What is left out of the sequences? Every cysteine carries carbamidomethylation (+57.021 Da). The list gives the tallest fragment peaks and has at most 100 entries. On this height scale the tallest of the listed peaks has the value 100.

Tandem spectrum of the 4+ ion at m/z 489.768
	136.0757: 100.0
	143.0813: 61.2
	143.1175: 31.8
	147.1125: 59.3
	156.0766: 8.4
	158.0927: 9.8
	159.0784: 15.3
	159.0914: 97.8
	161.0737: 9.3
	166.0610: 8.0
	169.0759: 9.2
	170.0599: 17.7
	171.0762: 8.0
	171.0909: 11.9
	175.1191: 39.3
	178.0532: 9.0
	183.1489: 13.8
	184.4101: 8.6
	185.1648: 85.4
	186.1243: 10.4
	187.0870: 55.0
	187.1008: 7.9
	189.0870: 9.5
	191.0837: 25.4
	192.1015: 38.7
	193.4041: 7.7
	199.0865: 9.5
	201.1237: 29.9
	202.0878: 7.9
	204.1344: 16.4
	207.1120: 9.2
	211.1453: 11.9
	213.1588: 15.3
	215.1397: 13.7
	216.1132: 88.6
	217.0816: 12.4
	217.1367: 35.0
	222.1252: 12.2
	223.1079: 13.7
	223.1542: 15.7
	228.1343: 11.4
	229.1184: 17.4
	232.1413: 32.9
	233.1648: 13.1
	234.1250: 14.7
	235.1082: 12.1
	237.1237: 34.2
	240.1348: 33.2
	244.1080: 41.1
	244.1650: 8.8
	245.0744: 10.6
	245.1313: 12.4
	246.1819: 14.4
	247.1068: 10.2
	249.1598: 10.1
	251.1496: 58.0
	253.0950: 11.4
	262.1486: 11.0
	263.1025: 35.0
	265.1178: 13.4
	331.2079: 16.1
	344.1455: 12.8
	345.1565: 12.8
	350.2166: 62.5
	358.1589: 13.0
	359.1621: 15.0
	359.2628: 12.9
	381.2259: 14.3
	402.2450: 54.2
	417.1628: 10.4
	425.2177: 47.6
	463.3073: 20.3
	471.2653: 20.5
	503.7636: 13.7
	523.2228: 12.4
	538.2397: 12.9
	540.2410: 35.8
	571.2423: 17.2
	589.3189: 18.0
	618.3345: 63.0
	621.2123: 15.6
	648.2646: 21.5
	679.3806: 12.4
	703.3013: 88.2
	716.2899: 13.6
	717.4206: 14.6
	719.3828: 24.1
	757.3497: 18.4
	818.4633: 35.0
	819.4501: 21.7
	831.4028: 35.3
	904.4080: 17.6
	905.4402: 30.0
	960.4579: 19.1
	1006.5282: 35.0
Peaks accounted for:
147.11 y1 +K
246.18 y2 +V
359.26 y3 +L
589.32 y5 +DD
717.42 y6 +K
818.46 y7 +T
1006.53 y9 +GM
503.76 y9(2+)
213.16 b2 +VL
350.22 b3 +H
463.31 b4 +I
679.38 b6 +TD
819.45 b8-H2O
185.16 a2
Potential peptides:
1. VLHITDTGIGMTKDDLVK [99%]
Backbone bonds with an ion: 11 of 17; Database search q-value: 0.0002

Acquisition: The sample under study is from Elysia crispata. The sample: material: mucus; time: adult. Protease used: trypsin. Peptides were fragmented with HCD and the spectra were recorded on Q Exactive.